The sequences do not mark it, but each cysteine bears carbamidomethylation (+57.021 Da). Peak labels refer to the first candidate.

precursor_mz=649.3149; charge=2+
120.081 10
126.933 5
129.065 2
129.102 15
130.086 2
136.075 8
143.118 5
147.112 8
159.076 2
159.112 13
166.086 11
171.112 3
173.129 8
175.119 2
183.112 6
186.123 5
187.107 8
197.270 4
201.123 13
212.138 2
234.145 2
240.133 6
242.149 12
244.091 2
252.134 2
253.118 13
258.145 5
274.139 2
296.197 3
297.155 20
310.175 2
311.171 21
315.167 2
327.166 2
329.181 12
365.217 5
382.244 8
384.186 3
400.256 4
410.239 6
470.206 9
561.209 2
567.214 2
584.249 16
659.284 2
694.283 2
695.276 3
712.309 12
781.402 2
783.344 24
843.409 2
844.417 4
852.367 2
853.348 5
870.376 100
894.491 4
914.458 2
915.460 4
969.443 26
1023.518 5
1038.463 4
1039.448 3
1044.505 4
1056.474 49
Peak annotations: 147.112 -> y(1) +K, 310.175 -> y(2) +Y, 470.206 -> y(3) +C, 584.249 -> y(4) +N, 712.309 -> y(5) +Q, 783.344 -> y(6) +A, 870.376 -> y(7) +S, 969.443 -> y(8) +V, 1056.474 -> y(9) +S, 129.065 -> b(2) +AG, 242.149 -> b(3) +I, 329.181 -> b(4) +S, 129.102 -> y(1)-18, 130.086 -> y(1)-17, 695.276 -> y(5)-17, 852.367 -> y(7)-18, 853.348 -> y(7)-17, 1038.463 -> y(9)-18, 1039.448 -> y(9)-17, 311.171 -> b(4)-18, 410.239 -> b(5)-18, 143.118 -> int(GI-28), 159.076 -> int(SA), 159.112 -> int(SV-28), 171.112 -> int(GI), 173.129 -> int(IS-28), 183.112 -> int(IS-18), 187.107 -> int(SV), 201.123 -> int(IS), 240.133 -> int(GIS-18), 258.145 -> int(GIS), 274.139 -> int(SVS), 136.075 -> imm(Y)
Peptide: AGISVSAQNCYK
Reliability: very strong, 99%
Molecular formula: C54H88N16O19S; Monoisotopic mass: 1296.6132 Da; Error: +1.5 ppm; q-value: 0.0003; Measured neutral mass: 1296.615 Da

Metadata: Cleavage enzyme: trypsin. Fragmentation | HCD.